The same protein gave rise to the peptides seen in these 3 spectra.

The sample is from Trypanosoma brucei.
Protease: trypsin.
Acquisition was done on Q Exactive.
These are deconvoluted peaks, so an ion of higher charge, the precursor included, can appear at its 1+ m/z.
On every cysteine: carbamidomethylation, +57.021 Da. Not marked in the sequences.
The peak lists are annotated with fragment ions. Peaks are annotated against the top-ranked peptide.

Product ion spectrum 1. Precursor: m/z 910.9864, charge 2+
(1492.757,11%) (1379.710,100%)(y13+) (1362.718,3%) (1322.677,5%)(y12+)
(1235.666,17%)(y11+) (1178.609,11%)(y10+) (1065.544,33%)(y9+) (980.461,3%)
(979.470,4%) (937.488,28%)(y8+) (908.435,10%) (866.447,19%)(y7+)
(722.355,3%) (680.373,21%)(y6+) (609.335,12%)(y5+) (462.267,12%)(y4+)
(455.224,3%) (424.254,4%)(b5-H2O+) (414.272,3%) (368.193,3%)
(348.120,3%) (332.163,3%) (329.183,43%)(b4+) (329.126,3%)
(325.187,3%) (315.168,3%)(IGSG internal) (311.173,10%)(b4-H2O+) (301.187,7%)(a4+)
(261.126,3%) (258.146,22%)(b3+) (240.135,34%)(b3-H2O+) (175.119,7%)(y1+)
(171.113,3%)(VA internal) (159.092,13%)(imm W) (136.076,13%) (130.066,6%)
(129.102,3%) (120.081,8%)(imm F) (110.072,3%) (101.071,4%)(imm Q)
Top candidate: GTVAIGSGLQAWAFSVTR
Probability: 99%
Alternative assignments: none

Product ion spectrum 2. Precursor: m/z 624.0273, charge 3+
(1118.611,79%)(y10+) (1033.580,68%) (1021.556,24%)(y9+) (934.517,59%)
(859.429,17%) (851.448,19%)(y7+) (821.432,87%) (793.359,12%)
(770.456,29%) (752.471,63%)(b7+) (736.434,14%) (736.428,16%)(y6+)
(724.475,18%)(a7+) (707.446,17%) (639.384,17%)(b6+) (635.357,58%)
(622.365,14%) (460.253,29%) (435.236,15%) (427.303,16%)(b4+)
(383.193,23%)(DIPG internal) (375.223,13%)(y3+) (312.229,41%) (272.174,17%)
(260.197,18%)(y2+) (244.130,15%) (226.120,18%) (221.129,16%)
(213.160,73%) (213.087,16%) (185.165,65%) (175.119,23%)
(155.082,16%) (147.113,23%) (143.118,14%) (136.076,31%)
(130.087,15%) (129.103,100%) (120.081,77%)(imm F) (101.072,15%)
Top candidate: KGLKPDIPGLDTFLDKL
Probability: 99%
Alternative assignments: none

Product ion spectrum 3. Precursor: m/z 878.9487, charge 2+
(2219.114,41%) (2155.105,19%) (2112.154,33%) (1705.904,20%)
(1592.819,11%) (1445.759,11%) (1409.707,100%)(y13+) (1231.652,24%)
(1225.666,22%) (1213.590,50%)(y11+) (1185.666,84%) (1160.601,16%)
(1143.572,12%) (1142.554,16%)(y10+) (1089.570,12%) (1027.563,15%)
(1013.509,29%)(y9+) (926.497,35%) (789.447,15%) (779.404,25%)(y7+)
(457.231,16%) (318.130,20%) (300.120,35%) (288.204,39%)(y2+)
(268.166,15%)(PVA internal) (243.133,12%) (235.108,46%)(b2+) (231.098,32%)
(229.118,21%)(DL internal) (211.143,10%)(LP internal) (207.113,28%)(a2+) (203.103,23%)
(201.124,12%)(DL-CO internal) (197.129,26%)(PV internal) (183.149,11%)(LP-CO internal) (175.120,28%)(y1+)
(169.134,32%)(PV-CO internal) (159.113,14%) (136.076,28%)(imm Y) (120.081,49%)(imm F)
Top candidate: AYLPVAESFGFTADLR
Probability: 99%
Alternative assignments: none

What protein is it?
Elongation factor 2 (Tb10.70.2650, Q38BE4).

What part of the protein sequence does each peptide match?
GTVAIGSGLQAWAFSVTR (205-222), AYLPVAESFGFTADLR (774-789), KGLKPDIPGLDTFLDKL (830-846).

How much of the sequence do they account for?
Of 846 residues, they cover 51 (6%).